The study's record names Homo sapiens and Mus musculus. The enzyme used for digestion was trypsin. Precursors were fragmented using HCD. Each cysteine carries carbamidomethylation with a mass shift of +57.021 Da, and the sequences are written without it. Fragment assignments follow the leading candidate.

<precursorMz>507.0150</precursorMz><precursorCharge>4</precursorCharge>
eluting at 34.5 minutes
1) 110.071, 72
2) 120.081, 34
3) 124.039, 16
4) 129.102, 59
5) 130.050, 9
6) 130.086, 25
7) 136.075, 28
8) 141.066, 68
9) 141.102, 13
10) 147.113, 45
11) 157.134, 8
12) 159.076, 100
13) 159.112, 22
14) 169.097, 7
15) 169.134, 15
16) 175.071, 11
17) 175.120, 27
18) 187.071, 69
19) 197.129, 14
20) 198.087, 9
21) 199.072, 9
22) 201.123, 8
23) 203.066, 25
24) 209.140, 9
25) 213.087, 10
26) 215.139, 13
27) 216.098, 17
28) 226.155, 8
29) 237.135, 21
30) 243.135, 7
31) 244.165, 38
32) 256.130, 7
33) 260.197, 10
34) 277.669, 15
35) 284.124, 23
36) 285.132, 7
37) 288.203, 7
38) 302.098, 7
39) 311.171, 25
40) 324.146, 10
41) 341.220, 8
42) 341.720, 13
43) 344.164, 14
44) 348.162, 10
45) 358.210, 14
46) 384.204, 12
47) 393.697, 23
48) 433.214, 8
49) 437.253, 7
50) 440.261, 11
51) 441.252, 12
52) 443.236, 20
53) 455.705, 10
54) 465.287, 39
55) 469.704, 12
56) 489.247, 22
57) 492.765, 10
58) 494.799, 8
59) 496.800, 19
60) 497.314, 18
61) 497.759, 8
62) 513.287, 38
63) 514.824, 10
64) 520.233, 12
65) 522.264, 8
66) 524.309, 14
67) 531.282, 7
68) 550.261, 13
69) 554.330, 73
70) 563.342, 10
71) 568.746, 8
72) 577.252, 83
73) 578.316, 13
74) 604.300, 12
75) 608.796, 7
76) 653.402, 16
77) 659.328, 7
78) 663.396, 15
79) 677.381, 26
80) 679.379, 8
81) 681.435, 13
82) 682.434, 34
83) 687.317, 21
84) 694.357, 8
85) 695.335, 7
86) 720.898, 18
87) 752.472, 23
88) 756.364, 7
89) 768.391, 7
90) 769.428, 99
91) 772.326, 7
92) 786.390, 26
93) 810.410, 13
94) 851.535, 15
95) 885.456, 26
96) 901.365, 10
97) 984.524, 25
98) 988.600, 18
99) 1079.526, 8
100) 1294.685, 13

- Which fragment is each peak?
  m/z 147.113: y_1 +K
m/z 244.165: y_2 +P
m/z 358.210: y_3 +N
m/z 554.330: y_5 +PV
m/z 277.669: y_5++
m/z 653.402: y_6 +V
m/z 752.472: y_7 +V
m/z 851.535: y_8 +V
m/z 988.600: y_9 +H
m/z 494.799: y_9++
m/z 663.396: y_12++ +TVH
m/z 720.898: y_13++ +D
m/z 769.428: y_14++ +P
m/z 513.287: y_14+++
m/z 984.524: y_18++
m/z 187.071: b_2 +GE
m/z 302.098: b_3 +D
m/z 129.102: y_1-H2O
m/z 130.086: y_1-NH3
m/z 226.155: y_2-H2O
m/z 159.076: a_2
m/z 311.171: internal PVN
m/z 550.261: internal PDTVH
m/z 687.317: internal PDTVHH
m/z 110.071: imm. H

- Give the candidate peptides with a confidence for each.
  GEDSVPDTVHHVVVPVNPK (99%)

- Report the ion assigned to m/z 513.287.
  The m/z 513.287 peak is y_14+++, meaning the last 14 residues (PDTVHHVVVPVNPK), charge 3+.

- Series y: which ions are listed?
  y1, y2, y3, y5, y6, y7, y8, y9, y12, y13, y14 and y18.

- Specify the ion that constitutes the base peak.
  Identity of m/z 159.076: a_2 - the first 2 residues (GE), charge 1+, minus CO.